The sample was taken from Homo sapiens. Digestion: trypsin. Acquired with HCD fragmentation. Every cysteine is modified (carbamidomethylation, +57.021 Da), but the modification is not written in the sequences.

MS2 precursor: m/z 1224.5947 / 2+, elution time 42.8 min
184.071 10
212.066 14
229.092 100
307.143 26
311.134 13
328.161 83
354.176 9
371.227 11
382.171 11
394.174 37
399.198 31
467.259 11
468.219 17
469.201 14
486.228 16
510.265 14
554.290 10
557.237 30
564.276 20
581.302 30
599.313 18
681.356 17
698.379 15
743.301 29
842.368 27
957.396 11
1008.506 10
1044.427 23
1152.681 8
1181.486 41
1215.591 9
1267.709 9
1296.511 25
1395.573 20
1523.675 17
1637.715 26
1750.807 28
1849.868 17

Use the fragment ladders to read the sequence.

Precursor neutral mass is 2447.175 Da (m/z 1224.5947, charge state 2+).

y series, C-terminal end first, starting from the mass of water plus a proton (19.018):
y2 307.143: +288.125 = perhaps C(+57.02) + K (order unknown)
y3 394.174: +87.031 = S
y4 557.237: +163.063 = Y
y? 743.301: +186.064 = perhaps W, or A + D, or E + G (order unknown)
y? 842.368: +99.067 = V
y? 957.396: +115.028 = D
y? 1044.427: +87.031 = S
y? 1181.486: +137.059 = H
y? 1296.511: +115.025 = D
y? 1395.573: +99.062 = V
y? 1523.675: +128.102 = K
y? 1637.715: +114.040 = N
y? 1750.807: +113.092 = L/I
y? 1849.868: +99.061 = V
From the last y ion to the whole peptide (MH+): 598.31 = a gap, left open

b ladder from the N-terminus, baseline proton = 1.007:
b2 229.092: +228.085 = perhaps M + P, or N + N (order unknown)
b3 328.161: +99.069 = V
b4 399.198: +71.037 = A
b5 486.228: +87.030 = S
b6 599.313: +113.085 = L/I
b7 698.379: +99.066 = V

Sequence with mass gaps: (228.085 Da)VASLVLNKVDHSDV(186.064 Da)YS(288.125 Da). L = Leu or Ile.

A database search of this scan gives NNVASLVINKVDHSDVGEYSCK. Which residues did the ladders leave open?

- NN: calculated 228.086, observed 228.085
- GE: calculated 186.064, observed 186.064
- C[+57.0215]K: calculated 288.126, observed 288.125
Total: 2447.175 Da calculated, 2447.175 Da from the precursor.

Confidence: secure, 99%
Identified fragments:
229.09 b2
328.16 b3
1181.49 y10
394.17 y3
399.20 b4
581.30 b6-H2O
557.24 y4
743.30 y6
1750.81 y15
842.37 y7
307.14 y2
1637.72 y14
1296.51 y11
1044.43 y9
1395.57 y12
599.31 b6
468.22 b5-H2O
1849.87 y16
681.36 b7-NH3
1523.68 y13
486.23 b5
698.38 b7
212.07 b2-NH3
469.20 b5-NH3
311.13 b3-NH3
382.17 b4-NH3
957.40 y8
371.23 int. VASL
1215.59 prec-H2O²⁺